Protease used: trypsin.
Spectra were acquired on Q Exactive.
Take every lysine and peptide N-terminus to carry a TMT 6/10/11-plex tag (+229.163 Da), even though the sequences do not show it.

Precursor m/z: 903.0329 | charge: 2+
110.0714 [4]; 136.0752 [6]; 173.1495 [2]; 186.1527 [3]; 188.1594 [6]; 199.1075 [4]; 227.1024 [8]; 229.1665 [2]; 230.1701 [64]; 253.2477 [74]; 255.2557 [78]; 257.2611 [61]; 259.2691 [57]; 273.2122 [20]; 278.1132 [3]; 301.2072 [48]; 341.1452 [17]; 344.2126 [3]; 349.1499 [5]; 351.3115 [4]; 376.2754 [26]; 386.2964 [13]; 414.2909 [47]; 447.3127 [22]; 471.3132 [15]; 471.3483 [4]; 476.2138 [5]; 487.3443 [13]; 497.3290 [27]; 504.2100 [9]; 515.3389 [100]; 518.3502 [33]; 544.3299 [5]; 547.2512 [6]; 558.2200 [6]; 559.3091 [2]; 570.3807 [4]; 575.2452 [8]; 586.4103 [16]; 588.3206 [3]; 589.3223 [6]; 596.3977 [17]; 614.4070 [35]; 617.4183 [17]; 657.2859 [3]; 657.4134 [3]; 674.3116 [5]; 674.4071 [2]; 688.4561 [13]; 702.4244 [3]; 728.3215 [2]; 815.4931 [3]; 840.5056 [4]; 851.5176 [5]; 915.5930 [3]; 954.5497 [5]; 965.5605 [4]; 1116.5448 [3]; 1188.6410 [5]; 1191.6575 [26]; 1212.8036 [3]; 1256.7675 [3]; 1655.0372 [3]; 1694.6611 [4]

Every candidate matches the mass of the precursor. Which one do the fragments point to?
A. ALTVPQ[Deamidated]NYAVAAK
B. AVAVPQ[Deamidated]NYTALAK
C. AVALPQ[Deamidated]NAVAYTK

The answer is A. Count the b and y ions that match: 15 for A, 5 for B and 3 for C.

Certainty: almost certain, 98%
Peak annotations:
- y1, 376.2754
- y2, 447.3127
- y3, 518.3502
- y4, 617.4183
- y5, 688.4561
- y6, 851.5176
- y7, 965.5605
- y9, 1191.6575
- b1, 301.2072
- b2, 414.2909
- b3, 515.3389
- b4, 614.4070
- b6, 840.5056
- b7, 954.5497
- b9, 1188.6410
- b3-H2O, 497.3290
- b4-H2O, 596.3977
- a1, 273.2122
- a2, 386.2964
- a3, 487.3443
- a4, 586.4103
- PQ[Deamidated]-CO internal, 199.1075
- PQ[Deamidated] internal, 227.1024
- NY internal, 278.1132
- PQ[Deamidated]N internal, 341.1452
- NYA internal, 349.1499
- PQ[Deamidated]NY internal, 504.2100
- PQ[Deamidated]NYA internal, 575.2452
- PQ[Deamidated]NYAV internal, 674.3116
- immonium Y, 136.0752
- intact tag, 230.1701